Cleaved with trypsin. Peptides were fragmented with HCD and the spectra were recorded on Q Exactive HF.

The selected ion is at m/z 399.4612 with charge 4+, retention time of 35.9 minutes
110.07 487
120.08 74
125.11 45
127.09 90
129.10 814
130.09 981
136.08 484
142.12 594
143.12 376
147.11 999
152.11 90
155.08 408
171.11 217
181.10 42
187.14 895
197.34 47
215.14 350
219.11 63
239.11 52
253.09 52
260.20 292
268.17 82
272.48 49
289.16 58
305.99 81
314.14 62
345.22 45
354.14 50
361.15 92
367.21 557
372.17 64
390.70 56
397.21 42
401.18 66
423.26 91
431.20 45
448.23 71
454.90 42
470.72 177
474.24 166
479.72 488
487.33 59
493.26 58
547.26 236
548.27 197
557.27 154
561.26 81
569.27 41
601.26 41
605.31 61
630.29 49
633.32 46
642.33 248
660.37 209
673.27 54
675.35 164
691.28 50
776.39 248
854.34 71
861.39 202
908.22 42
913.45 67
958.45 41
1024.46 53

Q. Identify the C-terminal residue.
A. K, that is, lysine.

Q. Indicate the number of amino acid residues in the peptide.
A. Its length is 14 residues.

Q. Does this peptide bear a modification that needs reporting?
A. Negative.

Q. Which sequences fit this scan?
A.
  ITPGIEAHTHDYIK (99%)

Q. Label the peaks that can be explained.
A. y(1) (147.11), y(2) (260.20), y(3) (423.26), y(5) (675.35), y(6) (776.39), y(7) (913.45), y(9)^2+ (557.27), y(11)^2+ (642.33), b(2) (215.14), y(1)-H2O (129.10), y(1)-NH3 (130.09), y(7)-H2O^2+ (448.23), y(9)-H2O^2+ (548.27), y(10)-NH3^2+ (605.31), y(11)-H2O^2+ (633.32), a(2) (187.14), int. PG-CO (127.09), int. GI-CO (143.12), int. PG (155.08), int. GI (171.11), int. HT (239.11), int. HD (253.09), int. PGI (268.17), int. THD (354.14), int. PGIE (397.21), imm(H) (110.07), imm(Y) (136.08)

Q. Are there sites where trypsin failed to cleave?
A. Count: 0.